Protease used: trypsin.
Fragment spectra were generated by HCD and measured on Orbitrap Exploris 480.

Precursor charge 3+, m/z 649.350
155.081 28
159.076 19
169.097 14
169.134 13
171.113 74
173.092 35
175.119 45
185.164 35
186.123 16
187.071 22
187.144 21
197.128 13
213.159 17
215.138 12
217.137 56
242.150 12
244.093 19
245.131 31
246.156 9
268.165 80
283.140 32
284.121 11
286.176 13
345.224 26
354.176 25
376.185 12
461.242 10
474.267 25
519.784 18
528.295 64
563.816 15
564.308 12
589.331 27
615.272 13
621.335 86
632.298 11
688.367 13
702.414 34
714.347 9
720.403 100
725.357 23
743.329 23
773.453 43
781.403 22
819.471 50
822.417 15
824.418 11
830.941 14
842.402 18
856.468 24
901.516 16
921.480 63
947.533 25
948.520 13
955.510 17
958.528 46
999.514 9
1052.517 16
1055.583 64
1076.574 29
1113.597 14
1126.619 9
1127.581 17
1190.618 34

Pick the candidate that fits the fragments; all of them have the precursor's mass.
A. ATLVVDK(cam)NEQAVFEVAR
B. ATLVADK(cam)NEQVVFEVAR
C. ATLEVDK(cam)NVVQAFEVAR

(B)

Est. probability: 90%
Assignments:
155.08  b(2)-18
173.09  b(2)
175.12  y(1)
246.16  y(2)
268.17  b(3)-18
286.18  b(3)
345.22  y(3)
376.19  internal VFE
474.27  y(4)
621.34  y(5)
688.37  y(11)(2+)
720.40  y(6)
781.40  y(13)(2+)
819.47  y(7)
822.42  y(14)-17(2+)
830.94  y(14)(2+)
947.53  y(8)
999.51  b(9)
1076.57  y(9)
1190.62  y(10)